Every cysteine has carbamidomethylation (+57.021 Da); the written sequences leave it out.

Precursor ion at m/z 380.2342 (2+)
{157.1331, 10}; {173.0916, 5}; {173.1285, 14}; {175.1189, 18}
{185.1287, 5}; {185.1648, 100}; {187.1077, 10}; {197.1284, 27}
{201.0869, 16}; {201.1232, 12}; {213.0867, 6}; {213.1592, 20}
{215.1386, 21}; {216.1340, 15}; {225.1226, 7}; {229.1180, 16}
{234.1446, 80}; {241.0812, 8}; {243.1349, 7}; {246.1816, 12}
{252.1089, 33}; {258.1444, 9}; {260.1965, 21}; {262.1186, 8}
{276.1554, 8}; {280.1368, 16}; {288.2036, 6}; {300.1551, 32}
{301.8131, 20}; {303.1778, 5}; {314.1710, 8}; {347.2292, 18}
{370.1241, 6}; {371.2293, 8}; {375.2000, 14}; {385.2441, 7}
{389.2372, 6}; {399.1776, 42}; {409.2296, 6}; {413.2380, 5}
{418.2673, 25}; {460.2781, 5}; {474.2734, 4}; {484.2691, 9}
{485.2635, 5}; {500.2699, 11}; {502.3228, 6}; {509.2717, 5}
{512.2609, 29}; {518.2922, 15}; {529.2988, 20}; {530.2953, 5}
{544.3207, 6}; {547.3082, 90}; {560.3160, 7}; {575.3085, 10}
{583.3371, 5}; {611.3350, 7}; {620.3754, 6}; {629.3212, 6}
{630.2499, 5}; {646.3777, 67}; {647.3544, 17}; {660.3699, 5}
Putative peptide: IVEAISK
Confidence in the match: 50%
Not ruled out: LVEAISK (confidence 50%)
Observed mass: 758.454 Da
Interpreted peaks for the leading candidate:
ion	m/z
a2	185.1648
y5	547.3082
y2	234.1446
y6	646.3777
VEA internal	300.1551
y4	418.2673
b2	213.1592
y5-H2O	529.2988
y3	347.2292
EA internal	201.0869
VE internal	229.1180
y2-H2O	216.1340
y4-NH3++	201.1232
AI-CO internal	157.1331
EAI internal	314.1710
p-H2O++	371.2293
a4	385.2441
AI internal	185.1287
b4	413.2380
EA-CO internal	173.0916

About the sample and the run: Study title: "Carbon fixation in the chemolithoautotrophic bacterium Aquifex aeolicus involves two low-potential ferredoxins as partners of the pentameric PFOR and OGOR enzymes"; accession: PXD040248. This one is from Aquifex aeolicus. Sample conditions: strain: VF5; material: cells; medium: SME mineral medium with thiosulfate under H2/CO2; time: late exponential phase; extract: total protein extract (5% SDS), S-Trap digestion. Digestion enzyme: trypsin. Instrument used: Q Exactive. Fragmentation used: HCD.